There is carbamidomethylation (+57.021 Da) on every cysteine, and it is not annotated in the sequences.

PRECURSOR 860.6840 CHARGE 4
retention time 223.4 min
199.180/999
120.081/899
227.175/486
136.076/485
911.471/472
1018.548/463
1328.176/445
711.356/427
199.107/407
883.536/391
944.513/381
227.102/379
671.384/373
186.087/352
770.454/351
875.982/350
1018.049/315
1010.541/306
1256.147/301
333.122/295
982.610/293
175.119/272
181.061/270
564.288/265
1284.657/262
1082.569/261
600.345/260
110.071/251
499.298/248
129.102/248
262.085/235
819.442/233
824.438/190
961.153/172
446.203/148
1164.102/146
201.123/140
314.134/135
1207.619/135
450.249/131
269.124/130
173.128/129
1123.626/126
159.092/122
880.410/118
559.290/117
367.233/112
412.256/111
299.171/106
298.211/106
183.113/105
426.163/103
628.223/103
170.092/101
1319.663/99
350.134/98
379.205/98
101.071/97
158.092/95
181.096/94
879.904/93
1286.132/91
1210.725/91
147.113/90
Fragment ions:
- 175.119: y1 +R
- 379.205: y3 +FG
- 450.249: y4 +A
- 564.288: y5 +N
- 711.356: y6 +F
- 824.438: y7 +L
- 911.471: y8 +S
- 1010.541: y9 +V
- 1123.626: y10 +I
- 819.442: y14 2+
- 875.982: y15 2+ +L
- 944.513: y16 2+ +H
- 1018.049: y17 2+ +F
- 1082.569: y18 2+ +E
- 1164.102: y19 2+ +Y
- 1207.619: y20 2+ +S
- 1256.147: y21 2+ +P
- 1284.657: y22 2+ +G
- 1328.176: y23 2+ +S
- 961.153: y25 3+ +PE
- 227.175: b2 +LI
- 298.211: b3 +A
- 412.256: b4 +N
- 559.290: b5 +M(+15.99)
- 158.092: y1-NH3
- 1319.663: y23-NH3 2+
- 199.180: a2
- 173.128: SL-CO internal
- 183.113: SL-H2O internal
- 186.087: AN internal
- 199.107: PE-CO internal
- 201.123: SL internal
- 227.102: PE internal
- 262.085: NM(+15.99) internal
- 299.171: IAN internal
- 314.134: PES internal
- 333.122: ANM(+15.99) internal
- 446.203: IANM(+15.99) internal
- 499.298: LTRQ internal
- 101.071: Q immonium
- 110.071: H immonium
- 120.081: F immonium
- 136.076: Y immonium
- 1018.548: y17 2+ isotope
Peptide matches: {"LIANM(+15.99)PESGPSYEFHLTRQEIVSLFNAFGR": 0.99}
Theoretical neutral mass: 3438.7031 Da | Error: +1.1 ppm | From protein: ERO1-like protein alpha (ERO1A, Q96HE7) | Location: 420-449 | Neutral mass: 3438.707 Da | Residues whose order the peaks leave open: P6-E7, T17-E20, F28-G29

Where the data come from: Organism: Homo sapiens. Sample conditions: material: primary fibroblasts; treatment: untreated control; extract: cytoplasmic fraction; method: LC-MS/MS data-dependent, Q Exactive, label-free. Digestion was done with trypsin. Fragmented by HCD.